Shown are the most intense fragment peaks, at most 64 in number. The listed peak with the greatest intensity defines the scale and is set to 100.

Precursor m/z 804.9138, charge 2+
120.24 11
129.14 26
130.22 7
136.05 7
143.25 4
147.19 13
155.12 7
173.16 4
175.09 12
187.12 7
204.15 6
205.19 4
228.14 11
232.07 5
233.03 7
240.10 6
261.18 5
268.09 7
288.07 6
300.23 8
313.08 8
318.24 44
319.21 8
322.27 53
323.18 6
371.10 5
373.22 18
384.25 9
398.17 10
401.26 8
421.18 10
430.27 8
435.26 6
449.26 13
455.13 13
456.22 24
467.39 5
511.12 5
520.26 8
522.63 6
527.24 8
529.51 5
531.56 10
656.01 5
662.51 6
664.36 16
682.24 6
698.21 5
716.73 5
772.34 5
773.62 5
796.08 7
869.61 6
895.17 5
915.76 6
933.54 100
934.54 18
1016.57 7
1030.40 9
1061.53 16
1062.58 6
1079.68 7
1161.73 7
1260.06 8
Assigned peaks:
y1 175.09
y2 322.27
y5 664.36
y8 933.54
y8^2 467.39
y9 1061.53
y9^2 531.56
b2 261.18
b3 318.24
b4 449.26
b7 773.62
b3-H2O 300.23
a4 421.18
a5 520.26
p-H2O^2 796.08
y8 iso1 934.54
y9 iso1 1062.58
Putative IDs:
1. FLGMVKPGDQVDFR (99%)
Calculated monoisotopic mass: 1607.8130 Da; Mass error: +0.0 ppm; Bonds covered: 9 of 13; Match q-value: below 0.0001; Order not fixed by the main ion series: F1-L2, G8-D9, Q10-D12

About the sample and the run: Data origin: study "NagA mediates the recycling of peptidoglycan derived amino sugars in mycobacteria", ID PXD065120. Taxon: Mycolicibacterium smegmatis. The sample: material: whole cells; medium: Middlebrook 7H9; time: mid-exponential phase (OD600 0.8); genotype: wild type. The enzyme used for digestion was trypsin. MS instrument: Orbitrap Fusion. Fragments were measured at unit resolution, so match them within 0.5 m/z.